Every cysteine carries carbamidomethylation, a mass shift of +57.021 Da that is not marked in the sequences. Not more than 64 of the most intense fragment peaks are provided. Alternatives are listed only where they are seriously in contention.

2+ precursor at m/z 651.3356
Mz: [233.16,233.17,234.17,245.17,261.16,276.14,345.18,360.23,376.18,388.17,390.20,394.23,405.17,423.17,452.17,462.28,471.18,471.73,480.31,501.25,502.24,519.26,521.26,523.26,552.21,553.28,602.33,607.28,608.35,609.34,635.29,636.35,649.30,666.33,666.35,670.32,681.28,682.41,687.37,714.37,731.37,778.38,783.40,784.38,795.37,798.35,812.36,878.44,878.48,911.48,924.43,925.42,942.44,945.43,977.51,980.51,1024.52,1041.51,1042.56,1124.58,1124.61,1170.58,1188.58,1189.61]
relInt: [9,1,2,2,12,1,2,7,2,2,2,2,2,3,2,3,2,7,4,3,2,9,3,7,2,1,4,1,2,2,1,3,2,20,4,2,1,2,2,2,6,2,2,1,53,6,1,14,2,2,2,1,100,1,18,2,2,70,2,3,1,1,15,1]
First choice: IFVFEFQM(+15.99)PK (98%)
PTMs: oxidation on M8 | Chemical formula: C64H92N12O15S | Theoretical neutral mass: 1300.6526 Da | Mass error: +3.1 ppm | Bonds covered: 7 of 9 | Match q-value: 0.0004 | Neutral mass: 1300.657 Da | Residues whose order the peaks leave open: M8-K10
Ion assignments: [(233.16, "a2"), (261.16, "b2"), (360.23, "b3"), (471.73, "y7(2+)"), (501.25, "y4-H2O"), (502.24, "y4-NH3"), (519.26, "y4"), (521.26, "y8(2+)"), (552.21, "internal-EFQM(+15.99)"), (649.30, "y5-NH3"), (666.33, "y5"), (731.37, "y6-CH4SO"), (783.40, "b6"), (795.37, "y6"), (878.44, "y7-CH4SO"), (911.48, "b7"), (924.43, "y7-H2O"), (925.42, "y7-NH3"), (942.44, "y7"), (977.51, "y8-CH4SO"), (1041.51, "y8"), (1124.58, "y9-CH4SO"), (1170.58, "y9-H2O"), (1188.58, "y9")]

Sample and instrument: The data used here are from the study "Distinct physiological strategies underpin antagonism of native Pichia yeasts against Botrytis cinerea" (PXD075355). Species in the dataset: Pichia kudriavzevii and Pichia kluyveri. The sample was digested using trypsin. Note that the instrument was timsTOF Pro.